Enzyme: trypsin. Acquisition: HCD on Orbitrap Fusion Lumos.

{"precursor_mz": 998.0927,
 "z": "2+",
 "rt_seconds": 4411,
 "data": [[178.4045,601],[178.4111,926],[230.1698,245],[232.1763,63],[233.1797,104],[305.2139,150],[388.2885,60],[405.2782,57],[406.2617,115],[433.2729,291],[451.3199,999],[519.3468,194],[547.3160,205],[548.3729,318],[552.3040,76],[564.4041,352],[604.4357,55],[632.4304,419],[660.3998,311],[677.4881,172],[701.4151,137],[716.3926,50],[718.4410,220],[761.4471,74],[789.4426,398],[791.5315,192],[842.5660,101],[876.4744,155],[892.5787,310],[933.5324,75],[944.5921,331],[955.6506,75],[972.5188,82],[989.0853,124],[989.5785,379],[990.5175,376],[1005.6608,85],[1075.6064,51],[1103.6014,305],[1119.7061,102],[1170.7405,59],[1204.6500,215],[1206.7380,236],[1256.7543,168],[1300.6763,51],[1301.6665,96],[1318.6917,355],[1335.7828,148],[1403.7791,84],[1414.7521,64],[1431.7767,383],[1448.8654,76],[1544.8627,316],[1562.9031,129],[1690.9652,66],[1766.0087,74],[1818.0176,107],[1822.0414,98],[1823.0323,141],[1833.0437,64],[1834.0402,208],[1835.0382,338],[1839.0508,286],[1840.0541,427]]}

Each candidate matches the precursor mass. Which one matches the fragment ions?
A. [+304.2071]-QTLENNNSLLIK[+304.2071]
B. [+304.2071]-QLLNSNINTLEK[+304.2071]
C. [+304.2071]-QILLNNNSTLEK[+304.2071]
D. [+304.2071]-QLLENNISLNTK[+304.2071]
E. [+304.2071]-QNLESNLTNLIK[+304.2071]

[+304.2071]-QNLESNLTNLIK[+304.2071], labeled E. Matched b and y ion counts: 8 for A, 4 for B, 4 for C, 4 for D and 22 for E.

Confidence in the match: 0.99
Matched peaks: 305.2139: intact tag, 405.2782: a1, 433.2729: b1, 451.3199: y1, 547.3160: b2, 564.4041: y2, 660.3998: b3, 677.4881: y3, 761.4471: a4, 789.4426: b4, 791.5315: y4, 876.4744: b5, 892.5787: y5, 989.0853: prec-H2O++, 989.5785: prec-NH3++, 990.5175: b6, 1005.6608: y6, 1075.6064: a7, 1103.6014: b7, 1119.7061: y7, 1204.6500: b8, 1206.7380: y8, 1300.6763: b9-H2O, 1301.6665: b9-NH3, 1318.6917: b9, 1335.7828: y9, 1403.7791: a10, 1414.7521: b10-NH3, 1431.7767: b10, 1448.8654: y10, 1544.8627: b11, 1562.9031: y11